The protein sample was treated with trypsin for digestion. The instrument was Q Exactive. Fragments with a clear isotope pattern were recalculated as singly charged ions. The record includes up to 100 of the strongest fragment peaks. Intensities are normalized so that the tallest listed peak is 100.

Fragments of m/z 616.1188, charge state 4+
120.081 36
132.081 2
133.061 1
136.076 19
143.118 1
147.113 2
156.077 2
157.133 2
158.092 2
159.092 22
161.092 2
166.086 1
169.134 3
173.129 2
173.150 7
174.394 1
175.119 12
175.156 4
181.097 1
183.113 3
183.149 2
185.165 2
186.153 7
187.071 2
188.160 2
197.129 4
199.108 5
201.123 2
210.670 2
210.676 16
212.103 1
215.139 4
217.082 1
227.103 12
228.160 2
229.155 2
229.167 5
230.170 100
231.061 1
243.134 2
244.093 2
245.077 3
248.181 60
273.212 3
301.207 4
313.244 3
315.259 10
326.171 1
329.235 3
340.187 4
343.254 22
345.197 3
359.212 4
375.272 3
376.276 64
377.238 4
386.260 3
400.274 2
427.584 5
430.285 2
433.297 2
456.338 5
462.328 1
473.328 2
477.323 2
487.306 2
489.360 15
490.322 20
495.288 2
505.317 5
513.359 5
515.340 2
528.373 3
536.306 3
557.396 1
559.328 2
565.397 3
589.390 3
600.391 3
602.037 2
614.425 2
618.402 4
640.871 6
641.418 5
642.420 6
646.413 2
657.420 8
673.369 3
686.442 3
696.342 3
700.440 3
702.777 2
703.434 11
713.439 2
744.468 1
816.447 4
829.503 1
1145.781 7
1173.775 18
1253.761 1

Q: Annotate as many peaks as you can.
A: 376.276 is y1; 489.360 is y2; 618.402 is y3; 343.254 is b1; 490.322 is b2; 589.390 is b3; 646.413 is b4; 703.434 is b5; 1173.775 is b7; 700.440 is b9++; 600.391 is y3-H2O; 315.259 is a1; 462.328 is a2; 1145.781 is a7; 340.187 is int PEL; 528.373 is int GLK(tmt); 120.081 is F immonium; 230.170 is tag ion

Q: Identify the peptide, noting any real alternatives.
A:
* (tmt)-IFVGGLK(tmt)PELTDDEIK(tmt) 0.99

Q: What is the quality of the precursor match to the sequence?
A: Since the calculated m/z is 616.1185, the error works out to +0.5 ppm.